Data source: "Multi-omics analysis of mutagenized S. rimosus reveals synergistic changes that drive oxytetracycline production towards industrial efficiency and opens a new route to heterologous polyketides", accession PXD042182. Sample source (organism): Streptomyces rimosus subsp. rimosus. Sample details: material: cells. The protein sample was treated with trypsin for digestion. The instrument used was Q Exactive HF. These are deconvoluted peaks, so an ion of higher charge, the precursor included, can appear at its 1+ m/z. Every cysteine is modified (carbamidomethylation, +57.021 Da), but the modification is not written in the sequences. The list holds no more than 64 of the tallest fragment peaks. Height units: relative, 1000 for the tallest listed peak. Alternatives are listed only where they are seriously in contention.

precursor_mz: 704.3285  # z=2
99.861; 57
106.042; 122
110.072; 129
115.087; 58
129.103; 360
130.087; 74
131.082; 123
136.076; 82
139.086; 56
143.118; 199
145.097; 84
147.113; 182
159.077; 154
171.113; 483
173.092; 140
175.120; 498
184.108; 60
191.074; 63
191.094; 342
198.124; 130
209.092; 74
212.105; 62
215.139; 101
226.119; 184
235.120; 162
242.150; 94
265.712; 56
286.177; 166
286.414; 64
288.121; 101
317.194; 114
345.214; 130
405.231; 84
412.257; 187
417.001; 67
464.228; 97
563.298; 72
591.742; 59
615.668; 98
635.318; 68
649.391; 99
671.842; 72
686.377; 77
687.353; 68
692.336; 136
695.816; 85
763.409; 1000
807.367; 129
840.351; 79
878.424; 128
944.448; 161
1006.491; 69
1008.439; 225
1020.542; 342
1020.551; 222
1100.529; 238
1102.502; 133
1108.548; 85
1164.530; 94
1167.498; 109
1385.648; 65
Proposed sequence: VAAGTSNDEVM(+15.99)AAR
Match confidence: 0.99
Next best: none found
Mods: oxidation on M11 | Chemical formula: C55H94N18O23S | Theoretical neutral mass: 1406.6460 Da | Precursor mass error: -2.5 ppm | Explained intensity: 25% | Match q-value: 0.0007 | From protein: Acetolactate synthase (ilvB2, A0ABY3YXL5) | Species: Streptomyces rimosus | Observed mass: 1406.642 Da | Cleavage: one end was not made by the enzyme | Residues the ladder does not order: V1-A2, G4-T5, S6-N7
Peak annotations: a2 at 143.12 | b2 at 171.11 | y1 at 175.12 | b3 at 242.15 | y3 at 317.19 | y4 at 464.23 | y5 at 563.30 | y6 at 692.34 | precursor-NH3++ at 695.82 | y7 at 807.37 | b10 at 944.45 | y9 at 1008.44